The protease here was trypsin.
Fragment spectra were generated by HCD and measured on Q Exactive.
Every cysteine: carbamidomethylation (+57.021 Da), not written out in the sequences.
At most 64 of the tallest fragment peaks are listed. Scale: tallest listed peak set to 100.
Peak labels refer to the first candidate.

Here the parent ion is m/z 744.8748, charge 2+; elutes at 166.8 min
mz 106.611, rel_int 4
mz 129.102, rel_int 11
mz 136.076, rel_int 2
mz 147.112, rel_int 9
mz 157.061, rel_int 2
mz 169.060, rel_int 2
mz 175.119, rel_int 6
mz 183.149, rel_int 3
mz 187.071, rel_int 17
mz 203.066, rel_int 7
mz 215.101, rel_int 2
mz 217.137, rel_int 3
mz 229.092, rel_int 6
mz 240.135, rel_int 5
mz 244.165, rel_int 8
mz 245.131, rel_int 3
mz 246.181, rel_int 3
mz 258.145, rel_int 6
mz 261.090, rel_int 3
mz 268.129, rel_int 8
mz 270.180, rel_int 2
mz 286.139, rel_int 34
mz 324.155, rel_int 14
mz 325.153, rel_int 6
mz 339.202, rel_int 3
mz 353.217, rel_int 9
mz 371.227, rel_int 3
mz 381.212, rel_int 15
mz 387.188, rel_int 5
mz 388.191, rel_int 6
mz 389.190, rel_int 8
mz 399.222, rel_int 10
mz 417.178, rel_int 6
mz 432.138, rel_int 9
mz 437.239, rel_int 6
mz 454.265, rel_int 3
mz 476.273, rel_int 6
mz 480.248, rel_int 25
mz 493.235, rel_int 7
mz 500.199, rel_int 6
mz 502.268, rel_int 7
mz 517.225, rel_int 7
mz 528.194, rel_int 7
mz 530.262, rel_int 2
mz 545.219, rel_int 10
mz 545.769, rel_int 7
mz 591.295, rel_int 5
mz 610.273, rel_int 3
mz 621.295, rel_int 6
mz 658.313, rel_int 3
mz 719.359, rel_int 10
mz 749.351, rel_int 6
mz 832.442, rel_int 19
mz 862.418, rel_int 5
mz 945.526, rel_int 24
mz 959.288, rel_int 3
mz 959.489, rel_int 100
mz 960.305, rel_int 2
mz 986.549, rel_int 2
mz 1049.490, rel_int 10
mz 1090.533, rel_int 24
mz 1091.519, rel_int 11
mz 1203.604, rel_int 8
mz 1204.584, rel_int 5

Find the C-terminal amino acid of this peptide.
R, that is, arginine.

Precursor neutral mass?
Applying (m/z − 1.00728) × 2 yields 1487.735 Da.

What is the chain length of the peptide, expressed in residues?
14 residues long.

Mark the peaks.
175.119  y1 +R
493.235  y5
621.295  y6 +Q
749.351  y7 +Q
959.489  y9 +PL
480.248  y9++
1090.533  y10 +M
545.769  y10++
1203.604  y11 +L
187.071  b2 +EG
286.139  b3 +V
399.222  b4 +L
530.262  b5 +M
169.060  b2-H2O
268.129  b3-H2O
381.212  b4-H2O
258.145  a3
371.227  a4
502.268  a5
217.137  int LM-CO
245.131  int LM
270.180  int GVL
339.202  int PLQ

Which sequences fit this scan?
{"EGVLMPLQQGSSSR": "firm"}

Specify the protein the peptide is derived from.
HP domain-containing protein (TRIADDRAFT_54421, B3RRZ6, Trichoplax adhaerens), residues 371 to 384.

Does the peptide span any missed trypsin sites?
No site was missed.

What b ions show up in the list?
b2, b3, b4 and b5.

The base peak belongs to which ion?
m/z 959.489 is due to y9, that is, the last 9 residues (PLQQGSSSR), charge 1+.